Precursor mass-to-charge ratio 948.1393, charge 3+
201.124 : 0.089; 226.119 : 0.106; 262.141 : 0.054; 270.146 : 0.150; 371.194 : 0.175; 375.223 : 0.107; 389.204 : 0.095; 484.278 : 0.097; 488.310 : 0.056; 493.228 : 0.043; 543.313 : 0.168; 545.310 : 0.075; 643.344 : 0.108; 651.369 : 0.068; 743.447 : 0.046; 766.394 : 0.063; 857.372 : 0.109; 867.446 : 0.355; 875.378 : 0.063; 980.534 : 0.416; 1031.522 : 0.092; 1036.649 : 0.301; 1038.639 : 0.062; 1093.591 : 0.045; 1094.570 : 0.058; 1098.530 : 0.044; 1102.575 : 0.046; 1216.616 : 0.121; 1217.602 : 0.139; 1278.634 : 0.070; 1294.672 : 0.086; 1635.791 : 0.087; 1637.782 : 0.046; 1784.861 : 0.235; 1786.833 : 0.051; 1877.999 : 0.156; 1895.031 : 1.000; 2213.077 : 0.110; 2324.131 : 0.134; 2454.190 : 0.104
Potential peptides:
1. TSVTIQWNKPDYDGGSIITDYIIDK (confidence 90%)
Calculated monoisotopic mass: 2841.4073 Da
Bond coverage: 11 of 24
Order taken from the database: T1-T4, I5-Q6, W7-K9, P10-D13, G14-I17, D24-K25
Peak labels: internal VT (201.124); y2 (262.141); b3-H2O (270.146); b4-H2O (371.194); y3 (375.223); b4 (389.204); b5-H2O (484.278); y4 (488.310); internal ITDY (493.228); y5 (651.369); y6 (766.394); y7 (867.446); y8 (980.534); y19-NH3²⁺ (1098.530); y12 (1294.672); y16 (1784.861); y19 (2213.077); y20-NH3 (2324.131); y21 (2454.190)

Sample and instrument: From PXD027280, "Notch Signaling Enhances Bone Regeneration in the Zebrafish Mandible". The origin of the sample is Danio rerio. The sample: material: regenerating mandible tissue. Peptides were produced with trypsin as the protease. The mass spectrometer was Q Exactive HF. Where isotope peaks gave a fragment's charge, it was converted to its singly charged m/z.